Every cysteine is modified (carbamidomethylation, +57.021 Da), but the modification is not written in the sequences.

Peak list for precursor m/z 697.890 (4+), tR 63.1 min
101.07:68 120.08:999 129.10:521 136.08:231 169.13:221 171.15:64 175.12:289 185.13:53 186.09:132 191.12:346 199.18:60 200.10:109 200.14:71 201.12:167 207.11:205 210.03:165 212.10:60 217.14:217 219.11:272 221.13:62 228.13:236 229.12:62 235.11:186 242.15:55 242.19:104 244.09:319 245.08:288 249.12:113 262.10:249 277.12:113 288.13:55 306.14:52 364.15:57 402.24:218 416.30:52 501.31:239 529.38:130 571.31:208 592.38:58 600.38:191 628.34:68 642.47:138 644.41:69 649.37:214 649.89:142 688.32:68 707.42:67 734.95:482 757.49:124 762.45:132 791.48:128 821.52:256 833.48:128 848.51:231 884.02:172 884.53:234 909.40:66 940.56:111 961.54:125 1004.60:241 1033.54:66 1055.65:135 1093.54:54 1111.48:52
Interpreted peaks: 175.12: y1 | 416.30: y3 | 529.38: y4 | 642.47: y5 | 757.49: y6 | 1055.65: y9 | 592.38: y10++ | 649.89: y11++ | 734.95: y13++ | 791.48: y14++ | 848.51: y15++ | 884.02: y16++ | 940.56: y17++ | 1004.60: y19++ | 219.11: b2 | 306.14: b3 | 909.40: b9 | 1093.54: b11 | 200.14: y3-NH3++ | 288.13: b3-H2O | 191.12: a2 | 185.13: internal AL | 186.09: internal QG | 200.10: internal AQ | 201.12: internal LD-CO | 207.11: internal SF-CO | 228.13: internal NI | 229.12: internal LD | 235.11: internal SF | 242.15: internal GAL | 249.12: internal FE-CO | 277.12: internal FE | 364.15: internal SFE | 101.07: Imm-Q | 120.08: Imm-F | 884.53: y16++ M+1
Best hit: FASFEAQGALANIAVDKANLDILIKR
Posterior probability: 0.99
Modified residues: none
Molecular formula: C126H206N34O37
Share of listed intensity explained: 57%
Neutral mass: 2787.531 Da
Another precursor seems to contribute: KLALLGGPAPNTGAALDFVLR, 3+, precursor 698.74. Ions: 242.19: b2 | 649.37: y5 | 762.45: y6 | 821.52: b9 | 833.48: y7 | 961.54: y9

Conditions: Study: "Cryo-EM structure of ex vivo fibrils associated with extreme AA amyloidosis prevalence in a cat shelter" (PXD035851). The sample comes from Felis catus. Sample details: strain: domestic short hair; material: kidney; health: AA amyloidosis with renal failure; setting: animal shelter. The digesting enzyme was trypsin. The measurements used Q Exactive as the mass spectrometer and HCD for fragmentation.